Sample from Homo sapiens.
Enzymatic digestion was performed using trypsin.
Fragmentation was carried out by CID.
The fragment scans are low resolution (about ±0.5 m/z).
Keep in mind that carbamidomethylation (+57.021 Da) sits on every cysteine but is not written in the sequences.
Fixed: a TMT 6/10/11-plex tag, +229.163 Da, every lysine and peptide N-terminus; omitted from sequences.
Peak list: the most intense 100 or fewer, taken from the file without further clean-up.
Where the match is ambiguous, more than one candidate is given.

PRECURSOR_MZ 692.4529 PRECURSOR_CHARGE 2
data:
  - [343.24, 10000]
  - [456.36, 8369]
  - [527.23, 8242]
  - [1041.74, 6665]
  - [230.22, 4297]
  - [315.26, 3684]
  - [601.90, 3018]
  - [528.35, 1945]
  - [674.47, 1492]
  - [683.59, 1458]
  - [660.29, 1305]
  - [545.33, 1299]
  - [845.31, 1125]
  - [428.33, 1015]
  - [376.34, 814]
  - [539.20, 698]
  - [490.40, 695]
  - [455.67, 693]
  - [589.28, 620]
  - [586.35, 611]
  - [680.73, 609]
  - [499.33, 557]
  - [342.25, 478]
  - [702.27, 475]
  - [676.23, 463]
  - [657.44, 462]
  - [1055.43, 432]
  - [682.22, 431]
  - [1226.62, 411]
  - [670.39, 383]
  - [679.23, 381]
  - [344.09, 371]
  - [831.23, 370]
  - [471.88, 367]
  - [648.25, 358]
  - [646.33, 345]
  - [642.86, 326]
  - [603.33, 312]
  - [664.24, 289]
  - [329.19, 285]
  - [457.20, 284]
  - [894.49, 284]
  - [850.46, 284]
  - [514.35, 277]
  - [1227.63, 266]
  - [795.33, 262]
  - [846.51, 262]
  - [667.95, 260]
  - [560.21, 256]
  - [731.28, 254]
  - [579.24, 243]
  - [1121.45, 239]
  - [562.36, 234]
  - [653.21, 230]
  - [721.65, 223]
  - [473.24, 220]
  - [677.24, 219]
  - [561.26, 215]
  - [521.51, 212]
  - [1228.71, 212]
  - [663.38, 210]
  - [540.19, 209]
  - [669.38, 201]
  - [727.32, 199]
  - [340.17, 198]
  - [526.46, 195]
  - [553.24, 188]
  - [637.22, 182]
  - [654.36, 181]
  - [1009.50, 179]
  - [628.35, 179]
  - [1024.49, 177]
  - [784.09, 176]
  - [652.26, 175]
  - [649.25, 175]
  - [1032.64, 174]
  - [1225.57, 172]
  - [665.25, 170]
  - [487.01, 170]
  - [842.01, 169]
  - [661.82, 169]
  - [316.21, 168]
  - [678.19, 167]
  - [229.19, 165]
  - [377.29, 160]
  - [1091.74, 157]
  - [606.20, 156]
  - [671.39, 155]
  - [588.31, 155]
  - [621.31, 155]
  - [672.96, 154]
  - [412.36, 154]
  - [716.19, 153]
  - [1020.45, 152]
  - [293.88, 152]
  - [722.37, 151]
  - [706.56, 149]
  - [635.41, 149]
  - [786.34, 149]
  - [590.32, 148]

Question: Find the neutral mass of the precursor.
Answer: 1382.891 Da, from (m/z − 1.00728) × 2.

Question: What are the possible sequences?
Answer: IPIEIVNK
Conf.: very high, 98%
Could also be: none close

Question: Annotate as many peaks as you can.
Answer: y1+ at 376.34; y2+ at 490.40; y3+ at 589.28; y7+ at 1041.74; y7++ at 521.51; b1+ at 343.24; b6+ at 894.49; a1+ at 315.26; prec-H2O++ at 683.59; y1+ isotope at 377.29; y3+ isotope at 590.32

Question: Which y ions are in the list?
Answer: y1, y2, y3 and y7.